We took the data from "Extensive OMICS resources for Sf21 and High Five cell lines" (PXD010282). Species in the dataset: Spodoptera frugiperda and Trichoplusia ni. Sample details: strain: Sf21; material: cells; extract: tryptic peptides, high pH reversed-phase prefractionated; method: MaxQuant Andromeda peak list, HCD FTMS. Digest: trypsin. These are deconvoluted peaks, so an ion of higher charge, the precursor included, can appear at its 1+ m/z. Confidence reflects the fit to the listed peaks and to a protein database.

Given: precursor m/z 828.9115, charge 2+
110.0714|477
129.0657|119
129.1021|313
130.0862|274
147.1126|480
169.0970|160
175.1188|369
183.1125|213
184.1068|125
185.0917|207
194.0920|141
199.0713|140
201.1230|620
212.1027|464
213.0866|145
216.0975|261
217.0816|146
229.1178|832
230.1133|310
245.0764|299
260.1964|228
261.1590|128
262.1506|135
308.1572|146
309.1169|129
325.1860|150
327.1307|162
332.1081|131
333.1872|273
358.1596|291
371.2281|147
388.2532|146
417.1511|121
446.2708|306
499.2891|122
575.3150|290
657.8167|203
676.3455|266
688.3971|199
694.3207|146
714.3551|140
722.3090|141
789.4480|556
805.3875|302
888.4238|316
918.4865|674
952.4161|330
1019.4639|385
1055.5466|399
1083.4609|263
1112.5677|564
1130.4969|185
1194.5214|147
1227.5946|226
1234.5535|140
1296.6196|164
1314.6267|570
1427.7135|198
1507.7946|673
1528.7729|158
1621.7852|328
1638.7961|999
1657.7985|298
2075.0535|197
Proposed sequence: QTISDGHETIEIASR, 99%
Calculated mass: 1655.8115 Da; Backbone bonds with an ion: 13 of 14; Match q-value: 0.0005; Neutral mass: 1655.808 Da; Order not fixed by the main ion series: Q1-T2
Explained peaks: 918.49 (y8); 201.12 (int(IS)); 1314.63 (y12); 1112.57 (y10); 789.45 (y7); 110.07 (imm H); 212.10 (b2-H2O); 1055.55 (y9); 175.12 (y1); 230.11 (b2); 446.27 (y4); 575.32 (y5); 333.19 (y3); 1227.59 (y11); 183.11 (int(IS-H2O)); 657.82 (y12^2+); 688.40 (y6); 1427.71 (y13); 1296.62 (y12-H2O); 325.19 (b3-H2O); 1194.52 (b11-NH3); 213.09 (b2-NH3); 722.31 (b7-NH3); 714.36 (y13^2+); 262.15 (y2)